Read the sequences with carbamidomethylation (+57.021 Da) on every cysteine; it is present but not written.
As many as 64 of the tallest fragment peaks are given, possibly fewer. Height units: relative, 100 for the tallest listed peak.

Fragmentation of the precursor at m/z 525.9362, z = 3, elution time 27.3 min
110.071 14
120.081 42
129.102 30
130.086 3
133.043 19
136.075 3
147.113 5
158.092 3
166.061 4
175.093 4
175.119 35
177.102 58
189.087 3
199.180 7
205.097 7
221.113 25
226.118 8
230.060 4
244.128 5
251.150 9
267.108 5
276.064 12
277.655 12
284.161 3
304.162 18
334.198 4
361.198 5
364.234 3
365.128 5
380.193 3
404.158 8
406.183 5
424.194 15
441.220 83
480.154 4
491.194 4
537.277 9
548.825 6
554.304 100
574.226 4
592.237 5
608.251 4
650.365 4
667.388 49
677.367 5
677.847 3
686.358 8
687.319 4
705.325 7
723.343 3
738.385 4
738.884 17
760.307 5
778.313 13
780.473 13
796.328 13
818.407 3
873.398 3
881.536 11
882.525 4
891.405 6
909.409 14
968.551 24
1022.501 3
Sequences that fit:
- GFCDKSTLIIHER | 99%
Mods: only the fixed ones
Chemical formula: C68H110N20O21S
Monoisotopic mass: 1574.7875 Da
Error: -0.5 ppm
Matched intensity: 81%
Precursor neutral mass: 1574.787 Da
Residues whose order the peaks leave open: G1-F2, S6-T7
Marked peaks:
y4: 554.304
y3: 441.220
a2: 177.102
y5: 667.388
Imm-F: 120.081
y1: 175.119
y3^2: 221.113
y8: 968.551
Imm-C(cam): 133.043
y2: 304.162
y3-NH3: 424.194
b8: 909.409
Imm-H: 110.071
y6: 780.473
b7-H2O: 778.313
b7: 796.328
y4^2: 277.655
CD internal: 276.064
y4-NH3: 537.277
IH internal: 251.150
CDK internal: 404.158
y11^2: 686.358
b2: 205.097
y9^2: 548.825
b8-H2O: 891.405
HE internal: 267.108
b3: 365.128
DK internal: 244.128
b5: 608.251
y5^2: 334.198
b4: 480.154
y5-NH3: 650.365
CDKS internal: 491.194
y1-NH3: 158.092
IIH internal: 364.234
b9: 1022.501
y11-NH3^2: 677.847
IHE internal: 380.193
ST internal: 189.087

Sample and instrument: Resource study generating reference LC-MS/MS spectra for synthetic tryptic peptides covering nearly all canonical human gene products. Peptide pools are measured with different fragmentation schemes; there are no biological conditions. Experimental condition: run type: standard. MS/MS fragmentation: HCD. No biological sample was used; the peptides were synthesised.